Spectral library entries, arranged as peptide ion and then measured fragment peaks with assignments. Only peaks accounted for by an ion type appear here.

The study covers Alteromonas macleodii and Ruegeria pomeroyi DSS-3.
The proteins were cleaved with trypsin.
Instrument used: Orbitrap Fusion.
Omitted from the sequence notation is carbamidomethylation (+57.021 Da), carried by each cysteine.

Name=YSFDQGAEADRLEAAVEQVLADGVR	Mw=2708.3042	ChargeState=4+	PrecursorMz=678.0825
Peak,mz,rel. int.,annotation
1,517.272,1.000,y5
2,630.355,1.000,y6
3,331.208,0.804,y3
4,446.235,0.426,y4
5,175.119,0.324,y1
6,729.423,0.298,y7
7,777.339,0.285,b14++
8,240.097,0.238,internal EQ-H2O
9,185.128,0.190,internal LA
10,857.478,0.166,y8
11,223.107,0.148,a2
12,258.108,0.090,internal EQ
13,812.868,0.080,b15++
14,420.235,0.078,y8-H2O++
15,201.087,0.078,internal AE
16,229.118,0.077,internal VE
17,986.520,0.071,y9
18,201.123,0.070,internal VE-CO
19,741.823,0.068,b13++
20,251.102,0.065,b2
21,158.092,0.058,y1-NH3
22,157.133,0.057,internal LA-CO
23,513.199,0.055,b4
24,272.124,0.055,internal AEA
25,300.156,0.054,internal AVE
26,350.134,0.047,internal SFD
27,242.148,0.043,internal AAV
28,171.112,0.038,internal AV
Confidence: 99%

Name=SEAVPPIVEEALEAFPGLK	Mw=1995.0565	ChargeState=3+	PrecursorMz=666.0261
Peak,mz,rel. int.,annotation
1,414.271,1.000,y4
2,288.118,0.988,b3
3,217.082,0.831,b2
4,189.087,0.292,a2
5,805.444,0.283,y15++
6,632.375,0.280,y6
7,761.416,0.257,y7
8,308.196,0.242,internal PPI
9,561.340,0.208,y5
10,874.503,0.197,y8
11,407.265,0.195,internal VPPI
12,536.307,0.185,internal PPIVE
13,387.189,0.156,b4
14,155.081,0.131,internal PG
15,694.378,0.128,b7
16,359.193,0.127,a4
17,268.166,0.120,internal AVP
18,183.149,0.107,internal PI-CO
19,945.545,0.091,y9
20,211.144,0.074,internal PI
21,201.087,0.072,internal EA
22,314.170,0.070,internal EAL
23,243.134,0.068,internal LE
24,317.218,0.066,y3
25,229.118,0.065,internal VE
26,260.196,0.054,y2
27,201.123,0.038,internal VE-CO
28,259.092,0.038,internal EE
29,185.128,0.037,internal AL
30,1074.585,0.036,y10
31,215.139,0.028,internal LE-CO
32,231.096,0.026,internal EE-CO
33,157.133,0.026,internal AL-CO
34,173.092,0.025,internal EA-CO
35,1203.632,0.024,y11
Confidence: 99%

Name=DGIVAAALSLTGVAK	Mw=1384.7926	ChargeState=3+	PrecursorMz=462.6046
Peak,mz,rel. int.,annotation
1,675.405,1.000,y7
2,475.290,0.831,y5
3,374.242,0.483,y4
4,588.372,0.424,y6
5,258.145,0.372,a3
6,242.151,0.355,internal VAA
7,171.113,0.348,internal GI
8,286.140,0.332,b3
9,201.124,0.194,y2-NH3
10,218.151,0.191,y2
11,598.325,0.148,b7
12,385.210,0.125,b4
13,456.248,0.115,b5
14,527.281,0.113,b6
15,313.186,0.100,internal VAAA
16,215.139,0.077,internal LT
Confidence: 99%

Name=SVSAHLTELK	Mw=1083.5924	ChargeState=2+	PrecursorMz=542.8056
Peak,mz,rel. int.,annotation
1,159.113,1.000,a2
2,898.497,0.387,y8
3,187.107,0.286,b2
4,260.196,0.267,y2
5,449.752,0.200,y8++
6,603.373,0.173,y5
7,740.429,0.169,y6
8,296.134,0.158,internal SAH
9,370.717,0.153,y6++
10,490.287,0.134,y4
11,482.234,0.103,b5
12,825.412,0.102,b8
13,409.220,0.101,internal SAHL
14,256.129,0.088,b3-H2O
15,595.322,0.080,b6
16,251.149,0.079,internal HL
17,807.394,0.072,b8-H2O
18,274.140,0.069,b3
19,811.470,0.067,y7
20,454.241,0.063,a5
21,481.241,0.059,internal HLTE
22,223.155,0.053,internal HL-CO
23,278.124,0.047,internal SAH-H2O
24,344.181,0.043,internal LTE
25,696.367,0.043,b7
26,327.167,0.042,b4-H2O
27,159.076,0.041,internal SA
28,406.235,0.040,y7++
29,209.103,0.040,internal AH
Confidence: 99%